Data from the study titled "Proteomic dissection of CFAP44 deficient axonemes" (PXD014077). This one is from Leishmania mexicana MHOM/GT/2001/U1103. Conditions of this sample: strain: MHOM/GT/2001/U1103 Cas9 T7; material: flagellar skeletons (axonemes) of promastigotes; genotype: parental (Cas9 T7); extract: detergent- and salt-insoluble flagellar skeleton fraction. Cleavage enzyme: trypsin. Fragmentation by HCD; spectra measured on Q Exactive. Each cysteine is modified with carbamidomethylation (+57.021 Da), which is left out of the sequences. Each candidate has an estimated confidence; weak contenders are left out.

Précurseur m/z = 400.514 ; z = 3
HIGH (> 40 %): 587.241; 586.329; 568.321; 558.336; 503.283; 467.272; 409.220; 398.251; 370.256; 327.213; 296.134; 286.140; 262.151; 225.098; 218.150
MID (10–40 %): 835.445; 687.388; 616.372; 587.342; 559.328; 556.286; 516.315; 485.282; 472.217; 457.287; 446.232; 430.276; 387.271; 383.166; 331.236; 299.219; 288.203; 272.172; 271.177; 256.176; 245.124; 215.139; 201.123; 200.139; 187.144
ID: SHASCTFFSR (secure, 99%)
Chemical formula: C51H74N16O16S | Share of listed intensity explained: 21% | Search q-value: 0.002 | Protein match: Adenylate kinase (LMXM_13_1350, E9APF9) | Protein positions: 136-145
Fragment ions: y2 = 262.151, y3 = 409.220, y4 = 556.286, b2 = 225.098, b3 = 296.134, b4 = 383.166, y2-NH3 = 245.124
Probable second peptide in the scan: RVAASTLGDIAK, charge 3, m/z 401.24; its peaks: y2 = 218.150, b2 = 256.176, b3 = 327.213, y3 = 331.236, b4 = 398.251, b5 = 485.282, y5 = 503.283, b6 = 586.329